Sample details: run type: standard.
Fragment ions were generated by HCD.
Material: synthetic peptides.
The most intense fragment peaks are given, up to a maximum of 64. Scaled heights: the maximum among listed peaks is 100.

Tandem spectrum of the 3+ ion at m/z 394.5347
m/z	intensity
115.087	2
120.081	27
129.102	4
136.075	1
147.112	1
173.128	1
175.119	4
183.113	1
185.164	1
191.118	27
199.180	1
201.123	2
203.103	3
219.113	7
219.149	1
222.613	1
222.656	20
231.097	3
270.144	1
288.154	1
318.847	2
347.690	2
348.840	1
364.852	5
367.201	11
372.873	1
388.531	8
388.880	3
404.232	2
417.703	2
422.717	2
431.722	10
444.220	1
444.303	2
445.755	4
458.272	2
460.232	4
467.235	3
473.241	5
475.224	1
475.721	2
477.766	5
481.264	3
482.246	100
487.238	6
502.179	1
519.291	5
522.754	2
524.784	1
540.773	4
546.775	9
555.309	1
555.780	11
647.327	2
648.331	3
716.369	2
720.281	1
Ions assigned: 175.119 [y1]; 444.303 [y3]; 222.656 [y3++]; 367.201 [y6++]; 431.722 [y7++]; 482.246 [y8++]; 555.780 [y9++]; 219.113 [b2]; 716.369 [y6-NH3]; 422.717 [y7-H2O++]; 473.241 [y8-H2O++]; 546.775 [y9-H2O++]; 720.281 [b7-H2O]; 191.118 [a2]; 388.531 [precursor-H2O+++]; 203.103 [int TE-CO]; 231.097 [int TE]; 120.081 [imm F]
Assignment: AFTESSDLRR
Estimated confidence: 0.99
Elemental formula: C49H80N16O18; Intensity explained: 74%; Cleavages seen: 6 of 9